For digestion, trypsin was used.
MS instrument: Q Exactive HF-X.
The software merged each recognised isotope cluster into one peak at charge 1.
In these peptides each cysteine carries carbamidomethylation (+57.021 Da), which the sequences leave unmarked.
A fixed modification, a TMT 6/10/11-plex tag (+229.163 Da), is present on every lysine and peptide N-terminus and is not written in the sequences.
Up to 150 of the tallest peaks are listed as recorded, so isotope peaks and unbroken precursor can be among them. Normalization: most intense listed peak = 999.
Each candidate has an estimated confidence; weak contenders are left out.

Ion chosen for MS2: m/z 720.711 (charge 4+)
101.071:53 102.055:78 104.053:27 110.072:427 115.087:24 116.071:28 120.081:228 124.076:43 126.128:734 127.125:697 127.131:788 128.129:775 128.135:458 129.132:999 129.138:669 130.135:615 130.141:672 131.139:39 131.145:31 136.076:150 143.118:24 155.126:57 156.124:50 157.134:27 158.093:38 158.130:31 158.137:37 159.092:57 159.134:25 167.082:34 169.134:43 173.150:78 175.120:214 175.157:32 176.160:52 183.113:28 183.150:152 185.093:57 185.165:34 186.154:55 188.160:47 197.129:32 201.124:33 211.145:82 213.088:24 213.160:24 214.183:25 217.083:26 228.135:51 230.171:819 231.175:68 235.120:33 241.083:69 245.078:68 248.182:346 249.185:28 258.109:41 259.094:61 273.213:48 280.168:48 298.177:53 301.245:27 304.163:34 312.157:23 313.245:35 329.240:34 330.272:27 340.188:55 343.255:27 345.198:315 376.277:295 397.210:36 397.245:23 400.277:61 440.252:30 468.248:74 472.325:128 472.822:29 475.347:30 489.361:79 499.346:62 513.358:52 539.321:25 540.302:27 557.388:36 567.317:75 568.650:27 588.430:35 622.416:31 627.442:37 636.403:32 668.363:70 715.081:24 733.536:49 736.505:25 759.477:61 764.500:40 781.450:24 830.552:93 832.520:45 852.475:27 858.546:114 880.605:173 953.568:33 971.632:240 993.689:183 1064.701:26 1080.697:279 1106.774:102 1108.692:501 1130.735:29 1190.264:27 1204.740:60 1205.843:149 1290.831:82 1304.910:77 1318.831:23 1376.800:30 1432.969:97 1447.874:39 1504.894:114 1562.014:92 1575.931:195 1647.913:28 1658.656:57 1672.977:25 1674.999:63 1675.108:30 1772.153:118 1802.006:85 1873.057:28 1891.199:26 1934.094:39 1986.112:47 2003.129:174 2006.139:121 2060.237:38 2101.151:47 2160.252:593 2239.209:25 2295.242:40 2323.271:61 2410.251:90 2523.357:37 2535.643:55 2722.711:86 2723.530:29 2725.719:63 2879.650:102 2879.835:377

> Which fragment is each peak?
376.277  y1 +K
733.536  y2 +K
880.605  y3 +F
993.689  y4 +I
1106.774  y5 +I
1205.843  y6 +V
1304.910  y7 +V
1432.969  y9 +GA
1562.014  y10 +E
1675.108  y11 +L
1772.153  y12 +P
2535.643  y17
345.198  b1 +N[Deamidated]
759.477  b3 +GK
858.546  b4 +V
971.632  b5 +L
1108.692  b6 +H
1318.831  b8 +PL
1447.874  b9 +E
1504.894  b10 +G
1575.931  b11 +A
1674.999  b12 +V
1891.199  y13-18
830.552  a4
1080.697  a6
1290.831  a8
2879.835  precursor
228.135  int GAV
258.109  int EGA
340.188  int PLE
397.210  int PLEG
468.248  int PLEGA
567.317  int PLEGAV
627.442  int GKVL
102.055  immonium E
110.072  immonium H
120.081  immonium F
230.171  tag ion
126.128  reporter ion
127.125  reporter ion
127.131  reporter ion
128.129  reporter ion
128.135  reporter ion
129.132  reporter ion
129.138  reporter ion
130.135  reporter ion
130.141  reporter ion
131.139  reporter ion
131.145  reporter ion
231.175  tag ion 13C

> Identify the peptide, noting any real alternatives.
N[Deamidated]GKVLHPLEGAVVIIFKK - 0.99

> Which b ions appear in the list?
b1, b3, b4, b5, b6, b8, b9, b10, b11 and b12.

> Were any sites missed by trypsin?
The enzyme failed to cut after K3 and K17, giving a count of 2.